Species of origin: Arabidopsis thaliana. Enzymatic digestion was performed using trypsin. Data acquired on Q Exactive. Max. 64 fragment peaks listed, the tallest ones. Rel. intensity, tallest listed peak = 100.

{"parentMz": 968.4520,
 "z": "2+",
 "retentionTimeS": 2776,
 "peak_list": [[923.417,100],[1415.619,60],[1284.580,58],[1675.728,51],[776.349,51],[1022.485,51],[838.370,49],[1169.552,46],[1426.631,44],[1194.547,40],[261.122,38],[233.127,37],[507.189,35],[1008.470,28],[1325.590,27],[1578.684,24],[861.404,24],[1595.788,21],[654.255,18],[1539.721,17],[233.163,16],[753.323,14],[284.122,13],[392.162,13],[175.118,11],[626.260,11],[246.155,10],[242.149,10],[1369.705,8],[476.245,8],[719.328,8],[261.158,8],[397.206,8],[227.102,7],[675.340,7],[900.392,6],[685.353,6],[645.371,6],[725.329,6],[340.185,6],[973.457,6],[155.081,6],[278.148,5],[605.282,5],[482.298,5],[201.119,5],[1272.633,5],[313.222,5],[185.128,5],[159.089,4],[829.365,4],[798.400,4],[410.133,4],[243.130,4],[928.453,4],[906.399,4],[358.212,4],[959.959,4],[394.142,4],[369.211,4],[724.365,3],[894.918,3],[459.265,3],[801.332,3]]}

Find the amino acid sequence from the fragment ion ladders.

The precursor is at m/z 968.4520, its charge is 2+, and its neutral mass is 1934.889 Da.

y series, C-terminal end first, starting from the mass of water plus a proton (19.018):
y1 175.118: +156.100 = R
y2 246.155: +71.037 = A
y4 476.245: +230.090 = a gap that fits E + T, or M + V (order open)
y5 605.282: +129.037 = E
y6 719.328: +114.046 = N
y7 776.349: +57.021 = G
y8 923.417: +147.068 = F
y9 1022.485: +99.068 = V
y10 1169.552: +147.067 = F
y11 1284.580: +115.028 = D
y12 1415.619: +131.039 = M
y13 1578.684: +163.065 = Y
y14 1675.728: +97.044 = P
Gap from the last y ion to MH+: 260.17 = a gap that fits F + L/I (order open)

b-ion series, N-terminus onward, starting at 1.007 (a proton):
b2 261.158: +260.151 = a gap that fits F + L/I (order open)
b3 358.212: +97.054 = P

Putting the steps together: [260.151 Da]PYMDFVFGNE[230.090 Da]AR. This is not a full sequence.

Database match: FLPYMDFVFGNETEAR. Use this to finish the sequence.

The gap of 260.151 is FL, calculated 260.152.
The gap of 230.090 is TE, calculated 230.090.
Peptide mass: 1934.887 Da (calculated).

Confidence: very strong
Peak annotations: 923.417 -> y8 | 1415.619 -> y12 | 1284.580 -> y11 | 1675.728 -> y14 | 776.349 -> y7 | 1022.485 -> y9 | 838.370 -> y14 2+ | 1169.552 -> y10 | 261.122 -> int PY | 233.127 -> int PY-CO | 507.189 -> int PYMD | 1578.684 -> y13 | 654.255 -> int PYMDF | 233.163 -> a2 | 753.323 -> int PYMDFV | 392.162 -> int PYM | 175.118 -> y1 | 246.155 -> y2 | 476.245 -> y4 | 719.328 -> y6 | 261.158 -> b2 | 605.282 -> y5 | 829.365 -> y14-H2O 2+ | 410.133 -> int YMD | 906.399 -> y8-NH3 | 358.212 -> b3 | 394.142 -> int MDF | 894.918 -> y15 2+